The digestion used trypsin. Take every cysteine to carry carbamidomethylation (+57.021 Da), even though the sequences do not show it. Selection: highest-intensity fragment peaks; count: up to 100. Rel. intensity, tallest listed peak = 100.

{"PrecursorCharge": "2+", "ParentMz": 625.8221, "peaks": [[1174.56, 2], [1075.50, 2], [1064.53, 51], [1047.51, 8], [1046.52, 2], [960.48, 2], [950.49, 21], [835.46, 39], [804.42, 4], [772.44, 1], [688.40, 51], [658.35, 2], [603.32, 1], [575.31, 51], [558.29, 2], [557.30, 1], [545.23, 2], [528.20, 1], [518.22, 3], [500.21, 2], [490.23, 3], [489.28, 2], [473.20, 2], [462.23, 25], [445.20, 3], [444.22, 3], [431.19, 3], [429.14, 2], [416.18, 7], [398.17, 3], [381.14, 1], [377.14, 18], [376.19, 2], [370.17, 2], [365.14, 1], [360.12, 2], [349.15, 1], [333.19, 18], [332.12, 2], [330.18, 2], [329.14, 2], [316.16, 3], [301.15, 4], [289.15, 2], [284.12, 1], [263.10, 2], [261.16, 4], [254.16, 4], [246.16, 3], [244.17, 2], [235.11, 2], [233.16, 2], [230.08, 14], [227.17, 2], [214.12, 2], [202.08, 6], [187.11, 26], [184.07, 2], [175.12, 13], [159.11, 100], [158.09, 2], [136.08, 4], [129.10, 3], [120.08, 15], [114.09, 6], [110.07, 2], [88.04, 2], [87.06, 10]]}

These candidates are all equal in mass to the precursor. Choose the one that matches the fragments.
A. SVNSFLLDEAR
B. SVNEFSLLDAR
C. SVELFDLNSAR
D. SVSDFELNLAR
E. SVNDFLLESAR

Result: E, SVNDFLLESAR. Matched b and y ions: 8 for A, 6 for B, 6 for C, 4 for D and 12 for E.

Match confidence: 0.99
Peak assignments: 87.06 N immonium; 88.04 D immonium; 120.08 F immonium; 158.09 y1-NH3; 159.11 a2; 175.12 y1; 187.11 b2; 202.08 int(ND-CO); 214.12 int(VN); 227.17 int(LL); 230.08 int(ND); 233.16 int(FL-CO); 235.11 int(DF-CO); 246.16 y2; 261.16 int(FL); 263.10 int(DF); 284.12 b3-NH3; 301.15 b3; 316.16 y3-NH3; 329.14 int(VND); 333.19 y3; 376.19 int(DFL); 377.14 int(NDF); 398.17 b4-H2O; 416.18 b4; 444.22 y4-H2O; 445.20 y4-NH3; 462.23 y4; 490.23 int(NDFL); 545.23 b5-H2O; 557.30 y5-H2O; 558.29 y5-NH3; 575.31 y5; 688.40 y6; 835.46 y7; 950.49 y8; 1046.52 y9-H2O; 1047.51 y9-NH3; 1064.53 y9